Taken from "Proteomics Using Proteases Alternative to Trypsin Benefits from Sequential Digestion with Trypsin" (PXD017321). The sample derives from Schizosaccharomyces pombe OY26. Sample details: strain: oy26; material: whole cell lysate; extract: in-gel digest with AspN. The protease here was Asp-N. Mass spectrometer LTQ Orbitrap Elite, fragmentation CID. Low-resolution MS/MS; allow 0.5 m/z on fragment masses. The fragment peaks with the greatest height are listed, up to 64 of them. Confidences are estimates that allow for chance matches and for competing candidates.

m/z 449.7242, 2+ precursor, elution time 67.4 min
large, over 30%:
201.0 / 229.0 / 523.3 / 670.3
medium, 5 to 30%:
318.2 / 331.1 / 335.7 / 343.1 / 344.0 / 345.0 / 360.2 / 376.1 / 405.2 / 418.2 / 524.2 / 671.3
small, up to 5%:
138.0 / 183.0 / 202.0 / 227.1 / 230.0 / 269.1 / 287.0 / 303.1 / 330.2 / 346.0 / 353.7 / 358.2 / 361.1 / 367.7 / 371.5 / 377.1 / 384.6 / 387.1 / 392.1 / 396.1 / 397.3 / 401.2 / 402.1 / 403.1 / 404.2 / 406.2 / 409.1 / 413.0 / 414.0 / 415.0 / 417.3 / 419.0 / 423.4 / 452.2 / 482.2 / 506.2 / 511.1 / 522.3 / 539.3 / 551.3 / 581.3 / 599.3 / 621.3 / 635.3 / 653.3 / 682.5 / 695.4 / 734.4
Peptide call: DLFYRNA (prob. 99%)
Modifications: none | Bonds covered: 4 of 6 | Source protein: Chorismate synthase (SPCC1223.14, O74413) | Species: Schizosaccharomyces pombe | Measured neutral mass: 897.434 Da | Residues whose order the peaks leave open: D1-L2, N6-A7
Annotation: a2 (201.0) | b2 (229.0) | y5(2+) (335.7) | b3-18 (358.2) | y3 (360.2) | y3 13C (361.1) | b3 (376.1) | b3 13C (377.1) | y4 (523.3) | y4 13C (524.2) | b4 (539.3) | y5-17 (653.3) | y5 (670.3) | y5 13C (671.3) | b5 (695.4)